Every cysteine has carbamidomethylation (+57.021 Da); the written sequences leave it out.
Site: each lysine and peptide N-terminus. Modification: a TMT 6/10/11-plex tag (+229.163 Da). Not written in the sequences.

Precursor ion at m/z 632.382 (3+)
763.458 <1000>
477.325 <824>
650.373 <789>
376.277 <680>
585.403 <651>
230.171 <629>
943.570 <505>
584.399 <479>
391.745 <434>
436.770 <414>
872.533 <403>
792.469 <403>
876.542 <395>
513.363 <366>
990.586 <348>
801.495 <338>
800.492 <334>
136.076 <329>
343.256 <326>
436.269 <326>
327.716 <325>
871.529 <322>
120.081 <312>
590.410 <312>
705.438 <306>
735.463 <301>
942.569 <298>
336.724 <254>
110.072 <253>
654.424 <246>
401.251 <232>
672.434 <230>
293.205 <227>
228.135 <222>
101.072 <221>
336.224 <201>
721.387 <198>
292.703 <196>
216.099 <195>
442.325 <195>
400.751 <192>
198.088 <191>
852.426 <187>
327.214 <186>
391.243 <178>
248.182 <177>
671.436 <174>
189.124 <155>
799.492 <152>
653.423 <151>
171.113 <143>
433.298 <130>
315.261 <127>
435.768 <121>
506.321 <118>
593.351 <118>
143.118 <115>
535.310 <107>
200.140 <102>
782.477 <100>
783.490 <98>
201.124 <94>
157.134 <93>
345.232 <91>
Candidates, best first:
1. IYSGILNLSDITK [99%]
PTMs: only the fixed ones
Chemical formula: C81[13C]8H149N17[15N]2O25
Calculated monoisotopic mass: 1894.1181 Da
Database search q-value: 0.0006
Residues the ladder does not order: none
Annotation: [(136.076, "Imm-Y"), (230.171, "cleaved tag"), (315.261, "a1"), (343.256, "b1"), (376.277, "y1"), (477.325, "y2"), (506.321, "b2"), (590.410, "y3"), (593.351, "b3"), (650.373, "b4"), (705.438, "y4"), (735.463, "a5"), (763.458, "b5"), (792.469, "y5"), (876.542, "b6"), (990.586, "b7")]

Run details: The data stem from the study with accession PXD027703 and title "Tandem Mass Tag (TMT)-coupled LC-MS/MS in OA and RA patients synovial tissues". The sample was obtained from Homo sapiens. Cleavage enzyme: trypsin. The measurements used Q Exactive as the mass spectrometer and HCD for fragmentation.